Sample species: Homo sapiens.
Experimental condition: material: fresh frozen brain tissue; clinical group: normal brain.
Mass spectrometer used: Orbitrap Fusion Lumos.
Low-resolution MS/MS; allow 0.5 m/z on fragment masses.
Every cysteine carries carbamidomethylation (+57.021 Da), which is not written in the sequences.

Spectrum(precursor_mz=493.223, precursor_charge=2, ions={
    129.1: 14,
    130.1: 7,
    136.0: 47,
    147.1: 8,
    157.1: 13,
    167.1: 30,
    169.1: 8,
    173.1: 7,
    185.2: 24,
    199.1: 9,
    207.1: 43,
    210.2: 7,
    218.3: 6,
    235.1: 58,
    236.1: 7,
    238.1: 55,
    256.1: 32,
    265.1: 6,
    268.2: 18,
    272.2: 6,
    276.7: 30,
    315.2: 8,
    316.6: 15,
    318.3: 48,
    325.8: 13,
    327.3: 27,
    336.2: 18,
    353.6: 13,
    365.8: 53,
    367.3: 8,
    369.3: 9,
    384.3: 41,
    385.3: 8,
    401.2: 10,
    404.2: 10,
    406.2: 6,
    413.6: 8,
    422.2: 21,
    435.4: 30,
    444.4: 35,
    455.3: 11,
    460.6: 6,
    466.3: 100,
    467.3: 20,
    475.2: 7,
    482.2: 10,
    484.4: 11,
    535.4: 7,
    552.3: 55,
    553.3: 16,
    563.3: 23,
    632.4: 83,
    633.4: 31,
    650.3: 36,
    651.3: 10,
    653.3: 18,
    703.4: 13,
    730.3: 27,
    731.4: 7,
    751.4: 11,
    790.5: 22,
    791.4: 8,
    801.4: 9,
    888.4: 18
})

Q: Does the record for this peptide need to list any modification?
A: Yes - phosphorylation on S7.

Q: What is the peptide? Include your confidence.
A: YATPAPS(ph)AK (99%)

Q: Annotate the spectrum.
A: 129.1 y1-H2O, 147.1 y1, 207.1 a2, 218.3 y2, 235.1 b2, 318.3 b3-H2O, 325.8 y6^2, 327.3 y7-H3PO4^2, 336.2 b3, 384.3 y4-H3PO4, 444.4 parent-H3PO4^2, 455.3 y5-H3PO4, 482.2 y4, 484.4 parent-H2O^2, 535.4 y5-H2O, 552.3 y6-H3PO4, 650.3 y6, 651.3 y6 isotope, 653.3 y7-H3PO4, 751.4 y7

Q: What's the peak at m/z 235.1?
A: That's b2 at m/z 235.1, in other words the first 2 residues (YA), charge 1+.

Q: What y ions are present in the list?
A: y1, y2, y4, y6 and y7.

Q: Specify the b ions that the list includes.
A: b2 and b3.